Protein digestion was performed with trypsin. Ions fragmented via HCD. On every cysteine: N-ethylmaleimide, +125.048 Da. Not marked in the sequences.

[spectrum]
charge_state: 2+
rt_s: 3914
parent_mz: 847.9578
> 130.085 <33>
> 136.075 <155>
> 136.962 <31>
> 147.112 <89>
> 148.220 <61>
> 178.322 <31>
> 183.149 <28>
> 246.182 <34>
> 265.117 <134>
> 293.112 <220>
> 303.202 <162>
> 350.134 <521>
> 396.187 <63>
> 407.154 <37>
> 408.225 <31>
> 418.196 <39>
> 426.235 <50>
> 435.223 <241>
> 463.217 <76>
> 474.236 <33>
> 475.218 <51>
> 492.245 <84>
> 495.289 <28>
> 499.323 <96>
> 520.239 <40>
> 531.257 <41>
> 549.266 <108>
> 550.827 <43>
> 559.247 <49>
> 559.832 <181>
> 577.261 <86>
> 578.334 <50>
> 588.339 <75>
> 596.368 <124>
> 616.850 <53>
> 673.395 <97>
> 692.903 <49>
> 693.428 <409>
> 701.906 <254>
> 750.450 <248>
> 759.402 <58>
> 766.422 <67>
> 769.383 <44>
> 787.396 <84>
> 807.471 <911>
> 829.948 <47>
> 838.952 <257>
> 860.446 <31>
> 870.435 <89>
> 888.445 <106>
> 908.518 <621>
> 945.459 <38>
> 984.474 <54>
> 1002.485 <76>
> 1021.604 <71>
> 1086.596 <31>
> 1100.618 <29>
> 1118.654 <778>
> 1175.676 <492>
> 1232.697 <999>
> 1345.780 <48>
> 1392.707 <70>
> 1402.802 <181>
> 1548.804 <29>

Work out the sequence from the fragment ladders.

For the precursor at m/z 847.9578 in charge state 2+, the neutral mass is 1693.901 Da.

y ladder from the C-terminus, baseline water + proton = 19.018:
y1 147.112: +128.094 = K
y2 246.182: +99.070 = V
y3 303.202: +57.020 = G
y5 499.323: +196.121 = possibly P + V (order not shown)
y7 693.428: +194.105 = possibly P + P
y8 750.450: +57.022 = G
y9 807.471: +57.021 = G
y10 908.518: +101.047 = T
y11 1021.604: +113.086 = L/I
y12 1118.654: +97.050 = P
y13 1175.676: +57.022 = G
y14 1232.697: +57.021 = G
y15 1345.780: +113.083 = L/I
y16 1402.802: +57.022 = G
From the last y ion up to MH+: 292.11 = possibly E + Y (order not shown)

Take a proton (1.007) as the start and read the b series from the N-terminus:
b2 293.112: +292.105 = possibly E + Y (order not shown)
b3 350.134: +57.022 = G
b4 463.217: +113.083 = L/I
b5 520.239: +57.022 = G
b6 577.261: +57.022 = G
b8 787.396: +210.135 = possibly L/I + P (order not shown)
b9 888.445: +101.049 = T
b10 945.459: +57.014 = G
b11 1002.485: +57.026 = G
b ion 1392.707: +390.222 = a stretch that the mass alone does not identify
b ion 1548.804: +156.097 = possibly R, or G + V (order not shown)
Delta (MH+ - H2O - last b): 128.09 = K

Together the steps give <gap 292.105>GLGGPLTGG<gap 194.105><gap 196.121>GVK, with each open stretch written as its mass. Read L as L or I.

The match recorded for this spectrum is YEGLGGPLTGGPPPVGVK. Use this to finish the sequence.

The gap of 292.105 is YE, calculated 292.106.
The gap of 194.105 is PP, calculated 194.106.
The gap of 196.121 is PV, calculated 196.121.
Its calculated mass is 1693.904 Da, and the precursor gives 1693.901.

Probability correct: 0.99
Peak identities:
- y1-NH3, 130.09
- immonium Y, 136.08
- y1, 147.11
- y2, 246.18
- a2, 265.12
- b2, 293.11
- y3, 303.20
- b3, 350.13
- int PLTGG, 426.24
- a4, 435.22
- b4, 463.22
- a5, 492.25
- y5, 499.32
- b5, 520.24
- a6, 549.27
- y12-H2O++, 550.83
- b6-H2O, 559.25
- y12++, 559.83
- b6, 577.26
- y13++, 588.34
- y14++, 616.85
- y15++, 673.40
- y16-H2O++, 692.90
- y7, 693.43
- y16++, 701.91
- y8, 750.45
- a8, 759.40
- y17++, 766.42
- b8-H2O, 769.38
- b8, 787.40
- y9, 807.47
- parent-H2O++, 838.95
- a9, 860.45
- b9-H2O, 870.44
- b9, 888.45
- y10, 908.52
- b10, 945.46
- b11-H2O, 984.47
- b11, 1002.49
- y11, 1021.60
- y12, 1118.65
- y13, 1175.68
- y14, 1232.70
- y15, 1345.78
- b15, 1392.71
- y16, 1402.80
- b17, 1548.80